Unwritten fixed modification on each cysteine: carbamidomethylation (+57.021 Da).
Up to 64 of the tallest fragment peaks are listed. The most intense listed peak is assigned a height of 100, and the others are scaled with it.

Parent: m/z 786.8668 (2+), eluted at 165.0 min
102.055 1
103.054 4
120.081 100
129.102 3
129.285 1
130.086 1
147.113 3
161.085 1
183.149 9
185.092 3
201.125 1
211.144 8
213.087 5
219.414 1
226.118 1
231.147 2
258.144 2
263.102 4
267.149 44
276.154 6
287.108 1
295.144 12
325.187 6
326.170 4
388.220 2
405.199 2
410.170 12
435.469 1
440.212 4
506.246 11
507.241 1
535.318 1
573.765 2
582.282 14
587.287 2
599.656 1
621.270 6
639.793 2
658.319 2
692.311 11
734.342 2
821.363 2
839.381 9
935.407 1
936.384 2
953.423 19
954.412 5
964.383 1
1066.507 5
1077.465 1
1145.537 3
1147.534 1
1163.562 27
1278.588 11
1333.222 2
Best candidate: FFDPLNFADTEEK
Estimated confidence: firm
Other candidates: none
Error: +3.0 ppm; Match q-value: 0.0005; From protein: Chlorophyll a-b binding protein, chloroplastic (LOC112281442, A9U3M1); Residues: 229-241; Protein's organism: Physcomitrium patens
Assignments: Imm-E = 102.06; Imm-F = 120.08; y1-H2O = 129.10; y1-NH3 = 130.09; y1 = 147.11; int PL-CO = 183.15; int DP-CO = 185.09; int PL = 211.14; int DP = 213.09; y2-H2O = 258.14; int FD = 263.10; a2 = 267.15; y2 = 276.15; b2 = 295.14; int PLN = 325.19; int DPL = 326.17; y3 = 405.20; b3 = 410.17; int DPLN = 440.21; y4 = 506.25; y10-NH3^2+ = 573.77; y10^2+ = 582.28; y5 = 621.27; y11^2+ = 639.79; int PLNFAD = 658.32; y6 = 692.31; b6 = 734.34; y7-H2O = 821.36; y7 = 839.38; y8-H2O = 935.41; y8-NH3 = 936.38; y8 = 953.42; y9 = 1066.51; y10-H2O = 1145.54; y10 = 1163.56; y11 = 1278.59

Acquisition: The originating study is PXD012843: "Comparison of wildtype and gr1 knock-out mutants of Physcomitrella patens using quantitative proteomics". The sample analysed here came from Physcomitrium patens. The study asks how loss of the plastid/mitochondrial glutathione reductase GR1 affects the moss proteome and redox balance. Wild-type background (redox sensor line) and gr1 knockout protonema were metabolically labelled with 15N and mixed, under low light or after 1 h of high light, with one label swap per light condition. Sample details: material: protonema; treatment: high light; time: 1 h; mixed genotypes: wild type background (plastid roGFP2 sensor line) and gr1 knockout. Enzyme: trypsin. The spectra come from Q Exactive, and fragmentation was by HCD.